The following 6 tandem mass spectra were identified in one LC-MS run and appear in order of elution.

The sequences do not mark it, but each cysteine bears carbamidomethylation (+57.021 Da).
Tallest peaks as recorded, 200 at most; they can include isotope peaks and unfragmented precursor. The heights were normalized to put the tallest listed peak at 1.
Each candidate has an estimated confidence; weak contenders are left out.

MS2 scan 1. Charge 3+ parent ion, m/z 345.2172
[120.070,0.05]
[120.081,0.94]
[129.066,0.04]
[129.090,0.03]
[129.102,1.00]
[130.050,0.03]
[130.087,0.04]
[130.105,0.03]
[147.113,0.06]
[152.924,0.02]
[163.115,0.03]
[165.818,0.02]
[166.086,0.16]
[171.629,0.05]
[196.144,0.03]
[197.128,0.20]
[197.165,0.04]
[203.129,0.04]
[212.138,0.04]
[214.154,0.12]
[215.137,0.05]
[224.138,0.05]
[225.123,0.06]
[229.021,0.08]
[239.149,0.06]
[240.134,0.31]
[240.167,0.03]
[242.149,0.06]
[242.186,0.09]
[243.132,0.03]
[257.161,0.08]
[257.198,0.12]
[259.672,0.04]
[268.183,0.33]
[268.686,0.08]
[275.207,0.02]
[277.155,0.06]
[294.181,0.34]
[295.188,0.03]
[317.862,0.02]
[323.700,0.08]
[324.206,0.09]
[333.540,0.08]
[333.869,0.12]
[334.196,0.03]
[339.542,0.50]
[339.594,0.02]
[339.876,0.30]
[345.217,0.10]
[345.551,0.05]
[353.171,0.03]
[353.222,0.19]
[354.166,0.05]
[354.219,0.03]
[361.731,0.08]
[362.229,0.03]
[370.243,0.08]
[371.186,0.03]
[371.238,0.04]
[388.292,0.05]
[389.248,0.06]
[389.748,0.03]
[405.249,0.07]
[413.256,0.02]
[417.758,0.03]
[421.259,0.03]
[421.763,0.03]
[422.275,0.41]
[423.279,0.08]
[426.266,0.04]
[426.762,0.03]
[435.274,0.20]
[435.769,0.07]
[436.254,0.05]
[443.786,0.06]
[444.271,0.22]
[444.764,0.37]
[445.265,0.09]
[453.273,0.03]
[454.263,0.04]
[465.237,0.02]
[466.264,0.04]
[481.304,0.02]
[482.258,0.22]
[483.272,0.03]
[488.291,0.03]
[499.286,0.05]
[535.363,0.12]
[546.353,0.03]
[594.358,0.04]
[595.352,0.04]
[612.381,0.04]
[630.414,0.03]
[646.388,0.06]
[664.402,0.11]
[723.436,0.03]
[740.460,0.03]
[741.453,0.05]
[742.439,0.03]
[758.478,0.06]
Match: KQIEIKKF (prob. 99%)
Precursor mass error: -3.3 ppm
Assigned peaks: 166.086 y1, 294.181 y2, 422.275 y3, 535.363 y4, 268.183 y4^2+, 664.402 y5, 389.248 y6^2+, 453.273 y7^2+, 257.161 b2, 370.243 b3, 499.286 b4, 740.460 b6, 277.155 y2-NH3, 405.249 y3-NH3, 203.129 y3-NH3^2+, 259.672 y4-NH3^2+, 646.388 y5-H2O, 323.700 y5-H2O^2+, 444.271 y7-H2O^2+, 444.764 y7-NH3^2+, 239.149 b2-H2O, 240.134 b2-NH3, 120.081 b2-H2O^2+, 353.222 b3-NH3, 482.258 b4-NH3, 594.358 b5-H2O, 595.352 b5-NH3, 723.436 b6-NH3, 361.731 b6-H2O^2+, 426.266 b7-NH3^2+, 339.542 p-NH3^3+, 345.217 p^3+, 214.154 QI-CO internal, 215.137 IE-CO internal, 225.123 IE-H2O internal, 242.149 QI internal, 242.186 IK internal, 243.132 IE internal, 257.198 KK internal, 268.686 y4^2+ 13C, 339.876 p-NH3^3+ 13C, 345.551 p^3+ 13C, 389.748 y6^2+ 13C, 423.279 y3 13C, 445.265 y7-NH3^2+ 13C

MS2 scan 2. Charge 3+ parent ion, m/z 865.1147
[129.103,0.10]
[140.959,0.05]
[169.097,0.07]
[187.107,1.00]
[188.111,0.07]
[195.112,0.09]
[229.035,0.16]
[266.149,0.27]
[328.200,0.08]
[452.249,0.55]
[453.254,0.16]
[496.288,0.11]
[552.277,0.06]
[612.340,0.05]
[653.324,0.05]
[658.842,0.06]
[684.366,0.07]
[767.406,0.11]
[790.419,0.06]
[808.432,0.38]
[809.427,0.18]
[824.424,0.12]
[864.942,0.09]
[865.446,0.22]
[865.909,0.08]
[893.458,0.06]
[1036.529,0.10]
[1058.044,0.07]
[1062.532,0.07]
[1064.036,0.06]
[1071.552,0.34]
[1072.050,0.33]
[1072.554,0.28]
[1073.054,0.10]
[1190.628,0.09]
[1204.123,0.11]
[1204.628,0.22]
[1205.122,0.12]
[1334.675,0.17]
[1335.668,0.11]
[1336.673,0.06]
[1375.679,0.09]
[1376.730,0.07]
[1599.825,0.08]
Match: KQAPAPSQPPTSQGPPKSTGQAPPAPA (prob. 90%)
Precursor mass error: -2.8 ppm
Assigned peaks: 187.107 y2, 452.249 y5, 893.458 y19^2+, 328.200 b3, 496.288 b5, 808.432 b8, 1190.628 b12, 1375.679 b14, 1071.552 b22^2+, 1204.123 b25^2+, 169.097 y2-H2O, 790.419 b8-H2O, 1062.532 b22-H2O^2+, 195.112 PP internal, 266.149 PAP internal, 188.111 y2 13C, 453.254 y5 13C, 1072.050 b22^2+ 13C, 1072.554 b22^2+ 13C2, 1073.054 b22^2+ 13C3, 1204.628 b25^2+ 13C, 1205.122 b25^2+ 13C2

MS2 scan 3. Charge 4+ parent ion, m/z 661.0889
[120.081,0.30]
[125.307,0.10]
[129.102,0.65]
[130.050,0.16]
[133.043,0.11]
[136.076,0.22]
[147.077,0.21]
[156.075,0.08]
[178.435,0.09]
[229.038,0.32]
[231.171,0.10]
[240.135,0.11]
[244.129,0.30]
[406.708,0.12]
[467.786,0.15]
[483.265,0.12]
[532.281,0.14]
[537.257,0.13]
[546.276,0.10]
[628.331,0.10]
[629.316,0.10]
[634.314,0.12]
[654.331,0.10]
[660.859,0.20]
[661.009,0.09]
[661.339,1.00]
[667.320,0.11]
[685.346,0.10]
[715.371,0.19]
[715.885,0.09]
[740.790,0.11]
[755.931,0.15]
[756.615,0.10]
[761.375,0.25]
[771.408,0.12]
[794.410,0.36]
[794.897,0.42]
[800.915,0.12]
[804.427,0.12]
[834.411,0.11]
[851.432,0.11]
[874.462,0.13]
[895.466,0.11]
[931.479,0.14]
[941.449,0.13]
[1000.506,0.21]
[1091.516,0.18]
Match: KHQAFEAELSANQSRIDALEKAGQ (prob. 90%)
Precursor mass error: +0.3 ppm
Assigned peaks: 147.077 y1, 715.371 y13^2+, 794.410 y15^2+, 406.708 b7^2+, 941.449 b8, 130.050 y1-NH3, 628.331 y6-NH3, 120.081 immonium F

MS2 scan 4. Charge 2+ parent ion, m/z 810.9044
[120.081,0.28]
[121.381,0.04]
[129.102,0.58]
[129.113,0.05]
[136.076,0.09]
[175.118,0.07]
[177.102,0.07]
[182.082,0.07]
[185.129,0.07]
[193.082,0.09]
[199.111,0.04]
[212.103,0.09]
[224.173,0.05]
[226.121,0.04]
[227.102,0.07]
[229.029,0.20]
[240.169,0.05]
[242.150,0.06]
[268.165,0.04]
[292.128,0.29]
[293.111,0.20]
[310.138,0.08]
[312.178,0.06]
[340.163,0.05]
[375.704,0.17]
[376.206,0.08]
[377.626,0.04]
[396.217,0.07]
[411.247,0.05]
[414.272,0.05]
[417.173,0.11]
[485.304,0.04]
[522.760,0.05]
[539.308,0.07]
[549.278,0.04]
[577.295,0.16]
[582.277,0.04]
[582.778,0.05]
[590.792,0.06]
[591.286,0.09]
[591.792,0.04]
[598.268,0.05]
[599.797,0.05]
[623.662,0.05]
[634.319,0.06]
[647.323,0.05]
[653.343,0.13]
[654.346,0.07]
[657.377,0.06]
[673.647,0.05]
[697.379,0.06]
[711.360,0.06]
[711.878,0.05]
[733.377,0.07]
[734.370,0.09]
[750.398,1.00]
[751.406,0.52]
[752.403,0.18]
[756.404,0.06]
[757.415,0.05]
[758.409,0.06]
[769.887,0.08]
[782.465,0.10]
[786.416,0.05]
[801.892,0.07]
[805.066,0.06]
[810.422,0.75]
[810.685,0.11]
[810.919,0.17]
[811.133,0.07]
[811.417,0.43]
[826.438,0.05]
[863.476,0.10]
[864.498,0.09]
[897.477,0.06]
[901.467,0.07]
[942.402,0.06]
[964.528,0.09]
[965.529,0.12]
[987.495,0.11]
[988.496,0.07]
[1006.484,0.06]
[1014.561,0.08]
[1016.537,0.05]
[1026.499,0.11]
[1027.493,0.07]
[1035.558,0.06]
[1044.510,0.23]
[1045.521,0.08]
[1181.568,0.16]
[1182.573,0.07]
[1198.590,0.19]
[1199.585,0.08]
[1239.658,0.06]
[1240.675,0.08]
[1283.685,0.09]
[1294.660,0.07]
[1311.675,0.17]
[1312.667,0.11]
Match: KPLNGFESNGPGLQY (prob. 99%)
Precursor mass error: -0.1 ppm
Assigned peaks: 182.082 y1, 310.138 y2, 577.295 y5, 634.319 y6, 657.377 b6, 786.416 b7, 987.495 b9, 1044.510 b10, 522.760 b10^2+, 1198.590 b12, 599.797 b12^2+, 1311.675 b13, 292.128 y2-H2O, 293.111 y2-NH3, 1026.499 b10-H2O, 1181.568 b12-NH3, 590.792 b12-H2O^2+, 591.286 b12-NH3^2+, 1294.660 b13-NH3, 647.323 b13-H2O^2+, 711.360 b14-H2O^2+, 1283.685 a13, 801.892 p-H2O^2+, 212.103 GPG internal, 268.165 PGL internal, 120.081 immonium F, 136.076 immonium Y, 591.792 b12-NH3^2+ 13C, 988.496 b9 13C, 1045.521 b10 13C, 1182.573 b12-NH3 13C, 1199.585 b12 13C, 1312.667 b13 13C

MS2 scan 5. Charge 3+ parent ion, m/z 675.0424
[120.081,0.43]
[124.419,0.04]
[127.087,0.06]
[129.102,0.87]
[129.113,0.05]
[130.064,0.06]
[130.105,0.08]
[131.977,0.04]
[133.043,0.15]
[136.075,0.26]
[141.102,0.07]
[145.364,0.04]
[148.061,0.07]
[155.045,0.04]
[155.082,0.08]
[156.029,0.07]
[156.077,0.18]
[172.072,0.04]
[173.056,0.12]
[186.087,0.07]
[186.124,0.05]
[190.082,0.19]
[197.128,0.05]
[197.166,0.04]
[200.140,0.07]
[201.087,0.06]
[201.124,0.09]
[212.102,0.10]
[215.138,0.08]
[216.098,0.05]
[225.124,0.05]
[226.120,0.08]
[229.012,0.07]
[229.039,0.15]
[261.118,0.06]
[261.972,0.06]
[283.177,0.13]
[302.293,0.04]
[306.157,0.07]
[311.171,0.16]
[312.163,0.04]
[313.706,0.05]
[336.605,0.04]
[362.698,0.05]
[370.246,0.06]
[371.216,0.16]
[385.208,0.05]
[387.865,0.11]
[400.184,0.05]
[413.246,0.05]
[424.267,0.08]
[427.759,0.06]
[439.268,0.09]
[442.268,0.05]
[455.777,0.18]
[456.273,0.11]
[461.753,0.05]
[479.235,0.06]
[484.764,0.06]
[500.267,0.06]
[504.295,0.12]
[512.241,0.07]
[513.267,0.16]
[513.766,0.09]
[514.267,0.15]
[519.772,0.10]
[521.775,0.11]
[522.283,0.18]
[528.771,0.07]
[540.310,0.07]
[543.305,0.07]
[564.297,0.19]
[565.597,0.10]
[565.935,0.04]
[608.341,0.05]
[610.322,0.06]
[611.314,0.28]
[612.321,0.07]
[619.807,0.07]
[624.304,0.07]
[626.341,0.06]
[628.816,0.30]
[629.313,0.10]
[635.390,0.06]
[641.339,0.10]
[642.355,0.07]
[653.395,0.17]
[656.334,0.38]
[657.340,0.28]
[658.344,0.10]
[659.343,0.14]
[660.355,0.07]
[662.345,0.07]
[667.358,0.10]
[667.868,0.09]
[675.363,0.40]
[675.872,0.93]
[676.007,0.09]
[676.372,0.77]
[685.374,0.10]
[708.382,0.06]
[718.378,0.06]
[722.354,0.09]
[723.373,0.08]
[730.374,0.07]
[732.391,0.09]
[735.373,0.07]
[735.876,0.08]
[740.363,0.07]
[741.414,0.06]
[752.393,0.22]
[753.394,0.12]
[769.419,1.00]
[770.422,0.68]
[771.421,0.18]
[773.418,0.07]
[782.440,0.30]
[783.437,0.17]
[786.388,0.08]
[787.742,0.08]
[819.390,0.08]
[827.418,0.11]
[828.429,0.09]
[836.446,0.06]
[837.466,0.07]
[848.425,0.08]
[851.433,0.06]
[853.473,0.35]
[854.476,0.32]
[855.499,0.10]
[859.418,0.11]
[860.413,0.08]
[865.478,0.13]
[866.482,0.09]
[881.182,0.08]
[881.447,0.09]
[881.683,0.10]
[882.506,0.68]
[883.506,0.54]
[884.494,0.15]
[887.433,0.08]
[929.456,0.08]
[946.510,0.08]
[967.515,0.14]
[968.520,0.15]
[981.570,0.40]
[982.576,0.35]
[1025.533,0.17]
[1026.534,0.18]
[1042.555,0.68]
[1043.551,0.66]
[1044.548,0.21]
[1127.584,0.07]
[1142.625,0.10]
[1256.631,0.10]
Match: KQIGDNLIVPGGVKTIEANG (prob. 90%)
Precursor mass error: -2.8 ppm
Assigned peaks: 190.082 y2, 261.118 y3, 732.391 y7, 1042.555 y11, 521.775 y11^2+, 741.414 y15^2+, 370.246 b3, 656.334 b6, 769.419 b7, 385.208 b7^2+, 882.506 b8, 981.570 b9, 172.072 y2-H2O, 173.056 y2-NH3, 1025.533 y11-NH3, 513.267 y11-NH3^2+, 120.081 b2-H2O^2+, 752.393 b7-NH3, 865.478 b8-NH3, 212.102 PGG internal, 311.171 VPGG internal, 400.184 IGDN internal, 439.268 PGGVK internal, 540.310 PGGVKT internal, 513.766 y11-NH3^2+ 13C, 657.340 b6 13C, 658.344 b6 13C2, 753.394 b7-NH3 13C, 770.422 b7 13C, 771.421 b7 13C2, 866.482 b8-NH3 13C, 883.506 b8 13C, 982.576 b9 13C, 1026.534 y11-NH3 13C, 1043.551 y11 13C, 1044.548 y11 13C2

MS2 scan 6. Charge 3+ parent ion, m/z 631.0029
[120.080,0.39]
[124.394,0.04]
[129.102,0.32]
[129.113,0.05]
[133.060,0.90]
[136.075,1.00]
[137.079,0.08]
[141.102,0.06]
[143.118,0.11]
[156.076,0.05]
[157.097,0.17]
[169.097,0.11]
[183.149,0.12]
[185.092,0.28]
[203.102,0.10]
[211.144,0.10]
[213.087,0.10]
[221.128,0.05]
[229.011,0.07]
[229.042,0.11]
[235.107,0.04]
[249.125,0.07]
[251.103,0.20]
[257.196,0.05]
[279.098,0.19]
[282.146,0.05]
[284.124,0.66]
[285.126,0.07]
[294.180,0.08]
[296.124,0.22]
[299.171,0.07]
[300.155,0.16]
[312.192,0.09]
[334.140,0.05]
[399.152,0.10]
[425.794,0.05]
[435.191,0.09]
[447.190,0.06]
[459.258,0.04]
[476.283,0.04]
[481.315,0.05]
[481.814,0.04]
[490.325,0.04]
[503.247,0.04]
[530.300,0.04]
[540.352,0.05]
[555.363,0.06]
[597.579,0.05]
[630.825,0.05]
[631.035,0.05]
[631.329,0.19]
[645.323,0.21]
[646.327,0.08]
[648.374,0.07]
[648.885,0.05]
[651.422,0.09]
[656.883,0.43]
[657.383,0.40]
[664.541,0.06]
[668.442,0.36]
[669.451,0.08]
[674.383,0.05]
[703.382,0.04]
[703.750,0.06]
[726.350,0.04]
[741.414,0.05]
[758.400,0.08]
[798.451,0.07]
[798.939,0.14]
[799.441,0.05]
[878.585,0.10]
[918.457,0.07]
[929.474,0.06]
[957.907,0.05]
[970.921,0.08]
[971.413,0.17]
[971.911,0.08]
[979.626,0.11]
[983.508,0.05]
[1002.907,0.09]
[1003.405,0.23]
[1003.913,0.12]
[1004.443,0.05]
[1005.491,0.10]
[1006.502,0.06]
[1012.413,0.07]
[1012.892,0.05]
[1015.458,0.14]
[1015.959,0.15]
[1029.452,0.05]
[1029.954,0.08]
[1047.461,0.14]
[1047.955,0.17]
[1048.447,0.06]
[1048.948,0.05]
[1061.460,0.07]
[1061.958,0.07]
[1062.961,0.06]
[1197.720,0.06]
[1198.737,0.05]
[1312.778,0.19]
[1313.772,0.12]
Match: KKQGLLPLTFADPADYN (prob. 99%)
Precursor mass error: -1.0 ppm
Assigned peaks: 133.060 y1, 296.124 y2, 257.196 b2, 129.102 b2^2+, 555.363 b5, 668.442 b6, 878.585 b8, 979.626 b9, 490.325 b9^2+, 1197.720 b11, 1312.778 b12, 656.883 b12^2+, 798.451 b15^2+, 279.098 y2-NH3, 651.422 b6-NH3, 481.315 b9-H2O^2+, 648.374 b12-NH3^2+, 141.102 PA-CO internal, 169.097 PA internal, 183.149 LP-CO internal, 185.092 DP-CO internal, 211.144 LP internal, 213.087 DP internal, 221.128 TF-CO internal, 249.125 TF internal, 284.124 ADP internal, 294.180 PLT-H2O internal, 299.171 QGL internal, 312.192 PLT internal, 334.140 FAD internal, 399.152 DPAD internal, 447.190 PADY internal, 459.258 PLTF internal, 530.300 PLTFA internal, 645.323 PLTFAD internal, 120.080 immonium F, 136.075 immonium Y, 137.079 immonium Y 13C, 285.126 ADP internal 13C, 481.814 b9-H2O^2+ 13C, 646.327 PLTFAD internal 13C, 657.383 b12^2+ 13C, 669.451 b6 13C, 1313.772 b12 13C

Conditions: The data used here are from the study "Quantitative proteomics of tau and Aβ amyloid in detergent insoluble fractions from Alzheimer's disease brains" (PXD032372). This one is from Homo sapiens. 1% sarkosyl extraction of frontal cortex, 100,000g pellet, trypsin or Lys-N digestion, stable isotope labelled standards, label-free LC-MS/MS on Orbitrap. Recorded for this sample: material: frontal cortex; clinical group: Alzheimer's disease. The digestion used Lys-N. Note that the data were acquired on Orbitrap Eclipse with HCD fragmentation.